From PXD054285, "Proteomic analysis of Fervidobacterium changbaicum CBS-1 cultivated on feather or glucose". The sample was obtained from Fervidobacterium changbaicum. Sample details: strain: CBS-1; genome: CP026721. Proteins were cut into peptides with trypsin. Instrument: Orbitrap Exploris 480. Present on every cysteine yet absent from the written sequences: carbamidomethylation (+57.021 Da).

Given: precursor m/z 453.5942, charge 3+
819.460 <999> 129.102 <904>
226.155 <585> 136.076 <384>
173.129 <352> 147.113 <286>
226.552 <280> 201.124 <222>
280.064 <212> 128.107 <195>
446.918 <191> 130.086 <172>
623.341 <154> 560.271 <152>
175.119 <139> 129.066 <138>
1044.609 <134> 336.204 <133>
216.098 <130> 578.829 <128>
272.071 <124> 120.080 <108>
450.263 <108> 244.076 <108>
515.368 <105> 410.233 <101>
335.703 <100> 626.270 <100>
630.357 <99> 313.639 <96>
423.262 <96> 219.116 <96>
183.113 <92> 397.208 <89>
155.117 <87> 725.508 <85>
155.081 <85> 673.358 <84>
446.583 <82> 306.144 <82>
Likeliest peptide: VTNPKPVAEYIK (confident, 99%)
PTMs: none
Elemental formula: C63H103N15O18
Precursor mass error: +0.2 ppm
Explained intensity: 55%
From protein: Pyruvate ferredoxin oxidoreductase (CBS1_03510, A0ABX5QR03)
Protein positions: 268-279
Taxon: Fervidobacterium changbaicum
Measured neutral mass: 1357.761 Da
Order not fixed by the main ion series: P4-K5, P6-V7, A8-E9, Y10-I11
Ion assignments: {"129.102": "y1-H2O", "130.086": "y1-NH3", "136.076": "immonium Y", "147.113": "y1", "173.129": "a2", "183.113": "b2-H2O", "201.124": "b2", "397.208": "internal PVAE", "410.233": "y7(2+)", "423.262": "y3", "560.271": "internal PVAEY", "623.341": "y5", "630.357": "y11(2+)", "673.358": "internal PVAEYI", "819.460": "y7", "1044.609": "y9"}